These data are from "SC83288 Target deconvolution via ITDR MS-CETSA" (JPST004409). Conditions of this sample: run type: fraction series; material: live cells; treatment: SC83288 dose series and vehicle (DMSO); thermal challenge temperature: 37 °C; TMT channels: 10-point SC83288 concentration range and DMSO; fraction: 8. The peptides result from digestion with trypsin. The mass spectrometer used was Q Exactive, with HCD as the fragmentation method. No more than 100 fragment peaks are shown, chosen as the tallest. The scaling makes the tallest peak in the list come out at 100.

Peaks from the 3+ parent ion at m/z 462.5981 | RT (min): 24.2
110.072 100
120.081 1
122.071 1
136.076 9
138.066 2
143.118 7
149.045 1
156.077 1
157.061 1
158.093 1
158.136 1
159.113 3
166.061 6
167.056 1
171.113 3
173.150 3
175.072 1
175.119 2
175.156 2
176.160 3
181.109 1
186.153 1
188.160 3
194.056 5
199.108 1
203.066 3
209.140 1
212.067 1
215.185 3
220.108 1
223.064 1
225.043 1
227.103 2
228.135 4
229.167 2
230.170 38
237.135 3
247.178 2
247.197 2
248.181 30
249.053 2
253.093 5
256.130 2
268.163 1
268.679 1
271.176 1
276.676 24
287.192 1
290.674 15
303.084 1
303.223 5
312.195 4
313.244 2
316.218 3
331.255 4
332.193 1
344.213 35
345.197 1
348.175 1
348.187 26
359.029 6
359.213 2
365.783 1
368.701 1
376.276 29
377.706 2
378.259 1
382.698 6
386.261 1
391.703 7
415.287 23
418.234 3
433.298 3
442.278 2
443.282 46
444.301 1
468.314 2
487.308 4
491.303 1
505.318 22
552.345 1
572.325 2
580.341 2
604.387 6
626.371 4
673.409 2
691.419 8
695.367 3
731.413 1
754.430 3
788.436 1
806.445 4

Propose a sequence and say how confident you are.
1) [TMT6plex]-NVHN[Deamidated]SVEK[TMT6plex] [confident, 99%]

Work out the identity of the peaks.
376.276 = y1, 505.318 = y2, 604.387 = y3, 691.419 = y4, 806.445 = y5, 344.213 = b1, 443.282 = b2, 580.341 = b3, 290.674 = b3++, 695.367 = b4, 348.187 = b4++, 391.703 = b5++, 487.308 = y2-H2O, 673.409 = y4-H2O, 788.436 = y5-H2O, 382.698 = b5-H2O++, 316.218 = a1, 415.287 = a2, 552.345 = a3, 175.072 = int. N[Deamidated]S-CO, 203.066 = int. N[Deamidated]S, 209.140 = int. VH-CO, 237.135 = int. VH, 253.093 = int. HN[Deamidated], 110.072 = imm(H), 230.170 = cleaved tag

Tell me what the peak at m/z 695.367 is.
The ion at m/z 695.367 is b4, corresponding to the first 4 residues (NVHN), charge 1+.

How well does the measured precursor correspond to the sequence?
That is an error of +0.6 ppm, since the calculated m/z is 462.5978.